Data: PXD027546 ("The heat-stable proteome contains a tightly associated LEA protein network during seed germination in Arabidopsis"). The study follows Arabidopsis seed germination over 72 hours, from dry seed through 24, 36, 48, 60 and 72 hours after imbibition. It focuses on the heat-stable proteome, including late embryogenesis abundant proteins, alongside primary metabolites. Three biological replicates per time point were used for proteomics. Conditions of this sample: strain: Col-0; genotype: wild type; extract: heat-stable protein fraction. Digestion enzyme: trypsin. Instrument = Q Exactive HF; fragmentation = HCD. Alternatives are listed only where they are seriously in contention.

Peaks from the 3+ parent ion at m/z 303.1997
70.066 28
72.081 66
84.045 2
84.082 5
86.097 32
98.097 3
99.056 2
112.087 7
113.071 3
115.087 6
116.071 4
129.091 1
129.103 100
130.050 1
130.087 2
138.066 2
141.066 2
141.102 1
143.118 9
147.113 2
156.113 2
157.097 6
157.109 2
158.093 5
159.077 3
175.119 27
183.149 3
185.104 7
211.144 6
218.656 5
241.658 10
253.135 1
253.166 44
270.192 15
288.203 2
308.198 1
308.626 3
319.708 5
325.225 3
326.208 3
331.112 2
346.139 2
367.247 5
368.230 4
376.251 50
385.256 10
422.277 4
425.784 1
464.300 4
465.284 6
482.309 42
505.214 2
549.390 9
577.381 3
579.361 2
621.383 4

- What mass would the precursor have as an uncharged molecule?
  906.577 Da, obtained as 3 × (m/z − 1.00728).

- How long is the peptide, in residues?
  The peptide is 8 residues long.

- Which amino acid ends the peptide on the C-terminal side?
  Residue: arginine (R).

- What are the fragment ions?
  y1 175.119, y2 288.203, y3 385.256, y4 482.309, y4 2+ 241.658, y5 2+ 319.708, y6 2+ 376.251, y7 2+ 425.784, b2 157.097, y1-H2O 157.109, y1-NH3 158.093, y2-H2O 270.192, y3-H2O 367.247, y3-NH3 368.230, y4-H2O 464.300, y4-NH3 465.284, y5-NH3 621.383, b5-H2O 2+ 253.166, a2 129.103, int(PL-CO) 183.149, int(PL) 211.144, int(PPL) 308.198, imm. P 70.066, imm. V 72.081, imm. L/I 86.097, imm. R-NH3 112.087

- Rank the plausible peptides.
  GVIRPPLR
ID confidence: high, 99%

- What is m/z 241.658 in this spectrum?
  The signal at m/z 241.658 is annotated y4 2+: the last 4 residues (PPLR), charge 2+.

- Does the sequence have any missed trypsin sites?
  No missed cleavages.

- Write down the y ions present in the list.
  y1, y2, y3, y4, y5, y6 and y7.